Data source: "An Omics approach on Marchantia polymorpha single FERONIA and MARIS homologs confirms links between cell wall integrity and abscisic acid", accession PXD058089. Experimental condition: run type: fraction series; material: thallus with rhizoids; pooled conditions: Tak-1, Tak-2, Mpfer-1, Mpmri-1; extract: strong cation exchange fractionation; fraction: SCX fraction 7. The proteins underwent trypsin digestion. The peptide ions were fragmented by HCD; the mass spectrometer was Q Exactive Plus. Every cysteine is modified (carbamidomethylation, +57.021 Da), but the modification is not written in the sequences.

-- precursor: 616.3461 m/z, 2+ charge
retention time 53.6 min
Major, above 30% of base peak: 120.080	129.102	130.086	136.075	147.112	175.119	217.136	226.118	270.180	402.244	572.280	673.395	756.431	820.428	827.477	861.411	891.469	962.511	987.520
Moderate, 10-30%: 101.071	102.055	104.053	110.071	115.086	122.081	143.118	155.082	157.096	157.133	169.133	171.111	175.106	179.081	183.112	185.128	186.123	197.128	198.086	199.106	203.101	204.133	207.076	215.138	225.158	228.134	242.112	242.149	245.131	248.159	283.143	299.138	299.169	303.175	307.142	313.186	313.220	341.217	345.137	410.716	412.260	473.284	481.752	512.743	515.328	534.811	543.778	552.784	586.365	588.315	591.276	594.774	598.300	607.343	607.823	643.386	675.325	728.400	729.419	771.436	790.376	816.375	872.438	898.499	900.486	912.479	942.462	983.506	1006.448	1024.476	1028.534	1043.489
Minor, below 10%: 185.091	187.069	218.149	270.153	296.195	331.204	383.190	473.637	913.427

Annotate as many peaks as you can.
101.071 [immonium Q], 104.053 [immonium M], 129.102 [a2], 157.096 [b2], 175.119 [y1], 242.149 [GLA internal], 270.180 [b3], 303.175 [y2], 313.186 [GLAA internal], 313.220 [a4], 341.217 [b4], 402.244 [y3], 410.716 [y7 2+], 481.752 [y9 2+], 515.328 [y4], 586.365 [y5], 607.343 [parent-H2O 2+], 607.823 [parent-NH3 2+], 673.395 [y6], 756.431 [y7-CH4SO], 820.428 [y7], 891.469 [y8], 962.511 [y9]

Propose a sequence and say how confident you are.
VGLAAM(ox)SAIVQR
Estimated probability: 99%

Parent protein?
Peptidase M16 C-terminal domain-containing protein (Mp_7g09700, A0AAF6BXV2), residues 309 to 320; number of other genes with the same peptide: 1.

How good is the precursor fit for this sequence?
Theory gives m/z 616.3450; the error is then +1.8 ppm.